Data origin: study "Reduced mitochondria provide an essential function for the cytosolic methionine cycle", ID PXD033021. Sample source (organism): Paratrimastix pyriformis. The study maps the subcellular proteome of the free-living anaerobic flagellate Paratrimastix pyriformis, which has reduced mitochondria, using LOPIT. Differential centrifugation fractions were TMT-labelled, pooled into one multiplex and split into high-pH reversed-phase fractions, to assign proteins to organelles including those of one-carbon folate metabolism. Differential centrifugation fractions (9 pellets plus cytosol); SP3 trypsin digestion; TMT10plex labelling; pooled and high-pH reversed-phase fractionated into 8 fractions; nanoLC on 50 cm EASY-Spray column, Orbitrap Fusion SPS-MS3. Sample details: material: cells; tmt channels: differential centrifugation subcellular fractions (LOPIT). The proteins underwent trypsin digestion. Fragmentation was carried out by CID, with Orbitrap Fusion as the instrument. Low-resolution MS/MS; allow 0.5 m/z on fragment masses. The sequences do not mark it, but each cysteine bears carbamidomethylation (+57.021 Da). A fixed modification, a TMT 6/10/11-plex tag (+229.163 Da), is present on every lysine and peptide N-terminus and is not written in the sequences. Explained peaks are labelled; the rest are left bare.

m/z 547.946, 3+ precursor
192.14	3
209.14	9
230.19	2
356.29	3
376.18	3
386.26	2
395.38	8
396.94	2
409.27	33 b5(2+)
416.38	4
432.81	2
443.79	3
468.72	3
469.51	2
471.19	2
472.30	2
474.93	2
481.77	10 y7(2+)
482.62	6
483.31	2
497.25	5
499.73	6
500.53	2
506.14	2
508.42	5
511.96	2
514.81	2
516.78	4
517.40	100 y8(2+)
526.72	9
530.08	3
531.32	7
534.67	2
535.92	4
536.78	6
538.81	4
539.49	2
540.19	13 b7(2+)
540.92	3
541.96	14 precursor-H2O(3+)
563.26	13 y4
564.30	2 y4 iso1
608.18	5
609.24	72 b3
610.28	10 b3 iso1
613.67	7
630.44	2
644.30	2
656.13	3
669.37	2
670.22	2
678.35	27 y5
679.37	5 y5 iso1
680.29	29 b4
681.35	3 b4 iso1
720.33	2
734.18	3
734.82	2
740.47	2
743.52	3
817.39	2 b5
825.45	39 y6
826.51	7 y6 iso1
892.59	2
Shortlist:
* YTDAHFDFIQR: near certain
Modifications: only the fixed ones
Explained intensity: 70%
Bonds covered: 5 of 10
Order not shown by the fragments: Y1-D3, F8-R11